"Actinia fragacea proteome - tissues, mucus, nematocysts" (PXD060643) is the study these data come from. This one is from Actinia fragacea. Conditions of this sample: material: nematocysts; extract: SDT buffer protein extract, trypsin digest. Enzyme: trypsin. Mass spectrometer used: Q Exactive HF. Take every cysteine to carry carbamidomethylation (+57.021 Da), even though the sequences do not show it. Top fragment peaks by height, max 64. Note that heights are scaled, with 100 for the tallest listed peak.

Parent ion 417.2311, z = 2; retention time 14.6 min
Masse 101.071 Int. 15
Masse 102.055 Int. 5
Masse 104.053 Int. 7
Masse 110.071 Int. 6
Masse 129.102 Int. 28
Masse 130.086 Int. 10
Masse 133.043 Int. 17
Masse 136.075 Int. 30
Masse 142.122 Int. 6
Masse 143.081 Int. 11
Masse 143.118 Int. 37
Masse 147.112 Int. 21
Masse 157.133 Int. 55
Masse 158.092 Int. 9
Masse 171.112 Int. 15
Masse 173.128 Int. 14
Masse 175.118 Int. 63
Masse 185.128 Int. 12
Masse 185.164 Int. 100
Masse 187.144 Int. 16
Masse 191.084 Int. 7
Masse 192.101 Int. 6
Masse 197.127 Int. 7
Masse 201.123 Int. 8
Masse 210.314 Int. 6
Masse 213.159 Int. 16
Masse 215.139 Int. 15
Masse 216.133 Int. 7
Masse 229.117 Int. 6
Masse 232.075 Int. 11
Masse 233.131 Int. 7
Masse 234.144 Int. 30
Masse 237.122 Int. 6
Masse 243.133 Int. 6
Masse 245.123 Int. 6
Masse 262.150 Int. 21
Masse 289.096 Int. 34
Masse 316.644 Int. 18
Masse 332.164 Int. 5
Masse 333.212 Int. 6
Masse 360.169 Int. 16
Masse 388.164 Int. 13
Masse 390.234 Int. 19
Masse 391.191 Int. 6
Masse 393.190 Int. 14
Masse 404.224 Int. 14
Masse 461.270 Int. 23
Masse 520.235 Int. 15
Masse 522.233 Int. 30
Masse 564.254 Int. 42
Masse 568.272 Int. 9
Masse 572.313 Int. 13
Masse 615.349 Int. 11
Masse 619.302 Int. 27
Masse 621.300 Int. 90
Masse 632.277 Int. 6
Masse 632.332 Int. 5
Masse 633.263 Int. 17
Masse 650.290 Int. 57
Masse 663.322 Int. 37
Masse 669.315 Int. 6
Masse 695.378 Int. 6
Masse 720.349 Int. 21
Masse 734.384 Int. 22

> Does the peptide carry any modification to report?
No modifications to list.

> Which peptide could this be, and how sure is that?
VICAGVSK
Probability correct: 99%

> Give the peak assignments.
y1-H2O at 129.10, y1-NH3 at 130.09, Imm-C(cam) at 133.04, y1 at 147.11, a2 at 185.16, b2 at 213.16, y2-H2O at 216.13, y2 at 234.14, CAG internal at 289.10, y3 at 333.21, CAGV internal at 388.16, y4 at 390.23, y5 at 461.27, y6 at 621.30, y7 at 734.38

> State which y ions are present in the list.
y1, y2, y3, y4, y5, y6 and y7.

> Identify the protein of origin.
Uncharacterized protein LOC116298352 (LOC116298352, A0A6P8ICD9, Actinia tenebrosa), residues 3 to 10.

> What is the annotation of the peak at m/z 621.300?
m/z 621.300 is labelled y6, which refers to the last 6 residues (CAGVSK), charge 1+.

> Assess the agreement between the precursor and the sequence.
Error 0.0 ppm vs. calculated m/z 417.2311.